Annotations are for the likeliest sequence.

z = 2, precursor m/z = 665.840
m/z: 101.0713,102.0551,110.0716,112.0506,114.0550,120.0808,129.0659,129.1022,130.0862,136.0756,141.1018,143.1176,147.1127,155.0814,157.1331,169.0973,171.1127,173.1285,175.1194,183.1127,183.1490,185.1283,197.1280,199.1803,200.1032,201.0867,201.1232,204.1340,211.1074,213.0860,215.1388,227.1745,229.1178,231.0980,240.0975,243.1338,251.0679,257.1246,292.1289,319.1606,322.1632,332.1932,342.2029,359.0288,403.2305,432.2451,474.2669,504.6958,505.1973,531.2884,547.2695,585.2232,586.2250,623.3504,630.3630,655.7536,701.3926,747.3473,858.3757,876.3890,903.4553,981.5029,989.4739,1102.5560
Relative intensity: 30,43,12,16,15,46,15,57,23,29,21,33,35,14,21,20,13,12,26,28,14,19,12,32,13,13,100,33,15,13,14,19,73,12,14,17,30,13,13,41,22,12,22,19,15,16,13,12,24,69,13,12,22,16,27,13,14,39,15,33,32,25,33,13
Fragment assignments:
| m/z | ion |
|---|---|
| 201.1232 | a2 |
| 229.1178 | b2 |
| 129.1022 | y1-H2O |
| 102.0551 | a1 |
| 319.1606 | y2 |
| 747.3473 | y6 |
| 147.1127 | y1 |
| 876.3890 | y7 |
| 989.4739 | y8 |
| 130.0862 | y1-NH3 |
| 342.2029 | b3 |
| 432.2451 | y3 |
| 211.1074 | b2-H2O |
| 858.3757 | y7-H2O |
| 1102.5560 | y9 |
| 547.2695 | y4 |
Potential peptides:
* EVILEAEDID(+57.02)K	75%
Observed mass: 1329.665 Da

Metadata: The specimen is from Chlorella vulgaris. Sample conditions: material: whole cells; treatment: spark discharge; extract: pellet; time: directly processed. The digest was prepared with trypsin. Fragmentation was carried out by HCD, with Q Exactive as the instrument.